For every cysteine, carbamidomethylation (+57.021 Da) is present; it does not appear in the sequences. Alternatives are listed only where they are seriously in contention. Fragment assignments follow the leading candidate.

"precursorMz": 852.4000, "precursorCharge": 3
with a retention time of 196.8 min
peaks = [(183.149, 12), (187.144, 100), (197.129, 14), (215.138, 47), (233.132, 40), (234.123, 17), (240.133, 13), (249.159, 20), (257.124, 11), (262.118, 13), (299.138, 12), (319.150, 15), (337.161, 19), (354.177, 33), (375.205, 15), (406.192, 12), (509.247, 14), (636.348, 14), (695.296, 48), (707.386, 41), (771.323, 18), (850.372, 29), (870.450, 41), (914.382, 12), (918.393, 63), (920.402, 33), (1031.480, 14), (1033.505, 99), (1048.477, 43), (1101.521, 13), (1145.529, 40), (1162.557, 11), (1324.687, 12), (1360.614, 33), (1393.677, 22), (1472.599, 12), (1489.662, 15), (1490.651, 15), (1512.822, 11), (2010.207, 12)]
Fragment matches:
- GAQ internal, 257.124
- b3-H2O, 319.150
- b3, 337.161
- PGAQ internal, 354.177
- LNF internal, 375.205
- y5, 636.348
- b6, 695.296
- y6, 707.386
- y7, 870.450
- b9, 920.402
- y8, 1033.505
- b10, 1048.477
- y11, 1393.677
Proposed peptide: HAQPTCPGAQLCTVYYASLNFR selected as M+1 (85%) / something unlisted (15%)
Chemical formula: C112H168N32O33S2 | From protein: Fatty acid synthase (FASN, P49327) | Location: 1553-1574 | Protein's organism: Homo sapiens

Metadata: The biological source of the sample is Homo sapiens. Conditions of this sample: material: ectopic endometriotic stromal cells; method: SILAC spike-in standard, Q Exactive LC-MS/MS. Enzyme: trypsin. Tandem mass spectra were obtained by HCD.